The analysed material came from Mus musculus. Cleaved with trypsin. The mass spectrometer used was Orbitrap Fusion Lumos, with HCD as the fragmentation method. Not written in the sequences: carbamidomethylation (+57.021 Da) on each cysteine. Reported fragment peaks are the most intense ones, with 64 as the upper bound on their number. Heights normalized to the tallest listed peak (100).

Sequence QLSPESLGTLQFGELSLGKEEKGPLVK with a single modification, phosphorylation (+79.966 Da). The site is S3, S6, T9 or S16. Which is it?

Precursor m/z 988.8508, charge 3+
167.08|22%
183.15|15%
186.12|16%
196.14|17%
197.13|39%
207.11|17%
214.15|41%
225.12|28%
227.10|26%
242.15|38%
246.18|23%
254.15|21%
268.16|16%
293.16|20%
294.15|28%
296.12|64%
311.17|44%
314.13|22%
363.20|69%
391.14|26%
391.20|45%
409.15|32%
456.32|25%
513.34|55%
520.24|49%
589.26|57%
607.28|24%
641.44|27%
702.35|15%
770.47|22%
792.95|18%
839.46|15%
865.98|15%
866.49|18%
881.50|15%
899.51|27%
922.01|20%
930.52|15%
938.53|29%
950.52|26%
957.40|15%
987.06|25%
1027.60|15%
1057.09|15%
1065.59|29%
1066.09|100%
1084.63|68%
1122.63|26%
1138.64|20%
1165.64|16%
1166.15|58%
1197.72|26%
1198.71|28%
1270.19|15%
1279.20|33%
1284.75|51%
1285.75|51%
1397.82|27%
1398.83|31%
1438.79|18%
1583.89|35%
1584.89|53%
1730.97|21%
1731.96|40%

The site that agrees with b3 at 409.15 and y22^2 at 1165.64 is S3 and not S6. S3, not T9, is consistent with b3 at 409.15, y20^2 at 1065.59 and y22^2 at 1165.64. When tested against b3 at 409.15, y12 at 1284.75 and y15 at 1583.89, the placement at S3 holds and the placement at S16 does not. The modification is on S3: QLS(ph)PESLGTLQFGELSLGKEEKGPLVK.

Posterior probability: 98%
Marked peaks: 1084.63 y10; 296.12 internal PES-H2O; 513.34 y5; 1584.89 y15 13C; 1285.75 y12 13C; 1284.75 y12; 311.17 b3-H3PO4; 214.15 a2; 1731.96 y16 13C; 242.15 b2; 1583.89 y15; 409.15 b3; 1398.83 y13 13C; 1065.59 y20^2; 1198.71 y11 13C; 225.12 b2-NH3; 641.44 y6; 1397.82 y13; 899.51 y8; 1197.72 y11; 391.14 b3-H2O; 456.32 y4; 246.18 y2; 770.47 y7; 314.13 internal PES; 1730.97 y16; 866.49 y16^2 13C; 268.16 internal GPL; 1165.64 y22^2; 1057.09 y20-NH3^2; 1027.60 y9; 881.50 y8-H2O; 1270.19 y24-NH3^2; 865.98 y16^2